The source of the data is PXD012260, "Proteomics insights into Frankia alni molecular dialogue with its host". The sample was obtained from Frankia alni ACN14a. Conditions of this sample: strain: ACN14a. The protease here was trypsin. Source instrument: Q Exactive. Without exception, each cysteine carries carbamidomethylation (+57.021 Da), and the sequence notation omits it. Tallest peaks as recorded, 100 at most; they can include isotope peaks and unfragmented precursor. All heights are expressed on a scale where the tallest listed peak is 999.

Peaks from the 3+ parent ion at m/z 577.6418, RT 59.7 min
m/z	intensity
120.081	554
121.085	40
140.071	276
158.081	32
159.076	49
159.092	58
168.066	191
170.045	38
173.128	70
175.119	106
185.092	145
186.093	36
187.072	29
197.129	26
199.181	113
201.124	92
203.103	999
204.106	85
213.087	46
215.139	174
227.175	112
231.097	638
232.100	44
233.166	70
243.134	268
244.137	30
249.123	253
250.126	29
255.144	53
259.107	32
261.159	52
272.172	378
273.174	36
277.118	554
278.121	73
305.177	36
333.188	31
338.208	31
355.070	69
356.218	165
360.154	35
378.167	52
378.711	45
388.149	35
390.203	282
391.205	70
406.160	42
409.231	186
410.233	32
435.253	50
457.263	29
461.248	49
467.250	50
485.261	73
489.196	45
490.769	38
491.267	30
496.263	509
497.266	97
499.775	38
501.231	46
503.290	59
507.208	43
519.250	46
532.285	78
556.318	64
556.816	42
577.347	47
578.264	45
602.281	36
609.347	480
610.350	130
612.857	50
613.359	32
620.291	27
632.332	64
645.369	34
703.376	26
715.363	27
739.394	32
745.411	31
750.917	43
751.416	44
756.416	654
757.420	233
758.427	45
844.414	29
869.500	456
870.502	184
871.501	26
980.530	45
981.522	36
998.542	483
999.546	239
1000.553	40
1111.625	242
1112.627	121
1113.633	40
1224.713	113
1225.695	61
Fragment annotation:
203.103 → a2
756.416 → y6
231.097 → b2
120.081 → imm(F)
277.118 → internal EF
496.263 → y4
998.542 → y8
609.347 → y5
869.500 → y7
272.172 → y2
390.203 → internal FEL
243.134 → internal EL
249.123 → internal EF-28
1111.625 → y9
999.546 → y8 isotope
757.420 → y6 isotope
409.231 → y3
870.502 → y7 isotope
215.139 → internal EL-28
356.218 → internal ELL
610.350 → y5 isotope
1112.627 → y9 isotope
199.181 → internal LL-28
1224.713 → y10
227.175 → internal LL
175.119 → y1
497.266 → y4 isotope
201.124 → internal LS
204.106 → a2 isotope
485.261 → internal ELLE
278.121 → internal EF isotope
173.128 → internal LS-28
233.166 → internal LF-28
391.205 → internal FEL isotope
556.318 → y9^2
503.290 → internal FELL
255.144 → y2-17
261.159 → internal LF
378.167 → b3
612.857 → y10^2
435.253 → y7^2
213.087 → b2-18
758.427 → y6 2nd isotope
489.196 → b4-18
378.711 → y6^2
980.530 → y8-18
232.100 → b2 isotope
751.416 → y12^2 isotope
507.208 → b4
750.917 → y12^2
556.816 → y9^2 isotope
406.160 → internal EFE
121.085 → imm(F) isotope
1113.633 → y9 2nd isotope
1000.553 → y8 2nd isotope
499.775 → y8^2
490.769 → y8-18^2
602.281 → b5-18
273.174 → y2 isotope
305.177 → y5^2
388.149 → internal EFE-18
360.154 → b3-18
259.107 → internal EF-18
410.233 → y3 isotope
613.359 → y10^2 isotope
739.394 → y6-17
338.208 → internal ELL-18
244.137 → internal EL isotope
491.267 → y8-18^2 isotope
250.126 → internal EF-28 isotope
844.414 → b7-18
715.363 → b6-18
620.291 → b5
871.501 → y7 2nd isotope
Best hit: TEFELLELFLSHPR
Estimated confidence: high, 99%
Next best: none
Molecular formula: C81H123N19O23
Calculated mass: 1729.9039 Da
Precursor error: -0.2 ppm
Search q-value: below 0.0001
Protein match: Transcriptional regulatory protein (FRAAL1850, Q0RPN0)
Protein positions: 175-188
Organism: Frankia alni
Precursor neutral mass: 1729.904 Da
Residues the ladder does not order: T1-E2